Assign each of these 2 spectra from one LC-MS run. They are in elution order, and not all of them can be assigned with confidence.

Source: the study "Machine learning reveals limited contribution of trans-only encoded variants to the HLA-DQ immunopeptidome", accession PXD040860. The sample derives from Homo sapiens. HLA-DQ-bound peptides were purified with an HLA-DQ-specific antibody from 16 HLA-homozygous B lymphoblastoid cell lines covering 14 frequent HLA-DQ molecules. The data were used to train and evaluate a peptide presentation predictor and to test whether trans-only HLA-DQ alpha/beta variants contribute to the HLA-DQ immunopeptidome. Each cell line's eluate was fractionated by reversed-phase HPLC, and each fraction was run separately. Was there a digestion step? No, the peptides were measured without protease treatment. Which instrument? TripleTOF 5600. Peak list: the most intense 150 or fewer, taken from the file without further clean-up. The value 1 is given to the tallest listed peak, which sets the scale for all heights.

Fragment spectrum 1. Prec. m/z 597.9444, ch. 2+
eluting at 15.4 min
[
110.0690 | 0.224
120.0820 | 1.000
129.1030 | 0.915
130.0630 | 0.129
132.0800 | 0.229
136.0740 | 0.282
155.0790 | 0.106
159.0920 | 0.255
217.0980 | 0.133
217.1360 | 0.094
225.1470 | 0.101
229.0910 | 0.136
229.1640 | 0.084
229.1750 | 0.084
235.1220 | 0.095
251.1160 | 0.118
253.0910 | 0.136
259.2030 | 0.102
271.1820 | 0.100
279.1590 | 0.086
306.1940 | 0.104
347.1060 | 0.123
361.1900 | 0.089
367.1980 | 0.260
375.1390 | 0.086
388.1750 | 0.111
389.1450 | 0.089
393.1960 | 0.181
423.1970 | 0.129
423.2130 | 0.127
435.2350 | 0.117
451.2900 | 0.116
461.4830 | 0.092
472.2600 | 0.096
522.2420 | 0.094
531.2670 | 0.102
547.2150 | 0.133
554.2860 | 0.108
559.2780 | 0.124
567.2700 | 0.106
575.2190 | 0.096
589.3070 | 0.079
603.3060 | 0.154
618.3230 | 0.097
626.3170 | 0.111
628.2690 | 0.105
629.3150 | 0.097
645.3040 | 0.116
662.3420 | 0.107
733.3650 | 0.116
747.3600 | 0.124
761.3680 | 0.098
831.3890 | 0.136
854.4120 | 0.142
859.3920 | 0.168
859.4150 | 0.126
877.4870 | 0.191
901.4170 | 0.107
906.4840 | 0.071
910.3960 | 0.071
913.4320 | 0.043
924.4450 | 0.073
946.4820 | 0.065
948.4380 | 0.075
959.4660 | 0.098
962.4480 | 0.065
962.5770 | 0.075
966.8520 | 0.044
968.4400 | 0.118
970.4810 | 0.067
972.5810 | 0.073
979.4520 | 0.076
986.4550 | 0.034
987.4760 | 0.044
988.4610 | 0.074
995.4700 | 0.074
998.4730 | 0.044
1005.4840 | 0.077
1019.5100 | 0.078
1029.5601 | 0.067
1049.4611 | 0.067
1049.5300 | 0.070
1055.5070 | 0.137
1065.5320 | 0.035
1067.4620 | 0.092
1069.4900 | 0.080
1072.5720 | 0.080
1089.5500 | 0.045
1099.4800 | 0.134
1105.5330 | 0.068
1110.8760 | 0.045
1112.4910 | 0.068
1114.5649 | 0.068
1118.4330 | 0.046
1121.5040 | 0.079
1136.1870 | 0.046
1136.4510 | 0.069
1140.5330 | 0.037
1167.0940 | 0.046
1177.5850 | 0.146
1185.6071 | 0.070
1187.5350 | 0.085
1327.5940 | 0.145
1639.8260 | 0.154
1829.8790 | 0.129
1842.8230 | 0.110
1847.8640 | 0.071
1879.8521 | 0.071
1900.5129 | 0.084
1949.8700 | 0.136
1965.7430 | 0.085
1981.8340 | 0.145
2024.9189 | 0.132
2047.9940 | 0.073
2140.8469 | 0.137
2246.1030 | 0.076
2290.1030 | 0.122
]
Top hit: unassigned
Neutral mass: 1193.874 Da

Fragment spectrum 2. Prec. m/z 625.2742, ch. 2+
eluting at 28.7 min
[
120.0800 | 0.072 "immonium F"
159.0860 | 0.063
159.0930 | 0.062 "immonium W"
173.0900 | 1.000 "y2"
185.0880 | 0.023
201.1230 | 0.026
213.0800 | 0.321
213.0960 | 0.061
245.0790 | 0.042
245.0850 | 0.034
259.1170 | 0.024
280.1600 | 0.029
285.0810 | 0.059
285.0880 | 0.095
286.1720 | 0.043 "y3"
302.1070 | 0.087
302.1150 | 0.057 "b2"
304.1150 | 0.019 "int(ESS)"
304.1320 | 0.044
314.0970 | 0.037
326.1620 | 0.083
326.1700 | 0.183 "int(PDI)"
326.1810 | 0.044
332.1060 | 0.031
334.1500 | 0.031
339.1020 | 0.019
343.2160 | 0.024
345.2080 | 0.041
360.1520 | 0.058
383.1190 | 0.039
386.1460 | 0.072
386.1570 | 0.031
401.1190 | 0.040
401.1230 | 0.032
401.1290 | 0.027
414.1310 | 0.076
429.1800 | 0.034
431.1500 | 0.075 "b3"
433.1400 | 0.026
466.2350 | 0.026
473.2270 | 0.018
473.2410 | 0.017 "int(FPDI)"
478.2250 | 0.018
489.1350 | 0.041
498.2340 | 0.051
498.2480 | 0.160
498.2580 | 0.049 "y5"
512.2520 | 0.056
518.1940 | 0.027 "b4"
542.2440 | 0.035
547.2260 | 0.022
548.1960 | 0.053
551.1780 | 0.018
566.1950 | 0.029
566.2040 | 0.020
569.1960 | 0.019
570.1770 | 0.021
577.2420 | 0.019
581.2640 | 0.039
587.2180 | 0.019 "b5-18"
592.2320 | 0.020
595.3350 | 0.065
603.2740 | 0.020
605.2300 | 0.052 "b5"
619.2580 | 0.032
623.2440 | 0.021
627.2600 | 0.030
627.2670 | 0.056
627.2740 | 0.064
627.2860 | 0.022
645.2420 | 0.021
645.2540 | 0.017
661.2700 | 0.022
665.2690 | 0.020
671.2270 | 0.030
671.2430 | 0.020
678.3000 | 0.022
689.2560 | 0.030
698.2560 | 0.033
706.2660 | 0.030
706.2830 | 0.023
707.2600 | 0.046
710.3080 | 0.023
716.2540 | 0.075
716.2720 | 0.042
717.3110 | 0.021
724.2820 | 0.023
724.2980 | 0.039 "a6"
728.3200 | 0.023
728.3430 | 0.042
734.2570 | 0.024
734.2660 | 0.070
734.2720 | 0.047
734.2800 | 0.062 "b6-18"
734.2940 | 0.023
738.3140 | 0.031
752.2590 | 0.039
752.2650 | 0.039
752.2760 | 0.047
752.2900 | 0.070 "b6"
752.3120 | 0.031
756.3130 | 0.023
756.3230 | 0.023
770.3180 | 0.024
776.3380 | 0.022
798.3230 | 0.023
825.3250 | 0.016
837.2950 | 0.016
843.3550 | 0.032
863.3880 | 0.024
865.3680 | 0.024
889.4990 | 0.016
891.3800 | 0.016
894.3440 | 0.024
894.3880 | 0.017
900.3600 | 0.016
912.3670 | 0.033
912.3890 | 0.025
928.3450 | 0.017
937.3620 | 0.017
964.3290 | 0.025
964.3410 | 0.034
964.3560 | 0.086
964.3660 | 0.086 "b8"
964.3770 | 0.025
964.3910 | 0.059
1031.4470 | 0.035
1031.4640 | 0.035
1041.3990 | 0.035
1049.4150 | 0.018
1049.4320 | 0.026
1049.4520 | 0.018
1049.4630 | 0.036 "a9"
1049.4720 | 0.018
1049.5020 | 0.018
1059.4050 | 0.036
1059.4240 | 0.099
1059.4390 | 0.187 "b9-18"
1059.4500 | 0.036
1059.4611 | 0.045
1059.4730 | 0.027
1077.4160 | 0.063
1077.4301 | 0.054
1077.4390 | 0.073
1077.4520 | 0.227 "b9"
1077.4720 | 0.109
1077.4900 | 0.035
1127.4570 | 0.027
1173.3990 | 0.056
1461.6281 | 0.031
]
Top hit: WDESSFPDIPG
How sure: 95%
Formula: C57H76N12O20 | Theoretical neutral mass: 1248.5299 Da | Precursor error: +3.2 ppm | Share of listed intensity explained: 32% | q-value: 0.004 | Neutral mass: 1248.534 Da | Order not fixed by the main ion series: W1-D2, P7-D8, P10-G11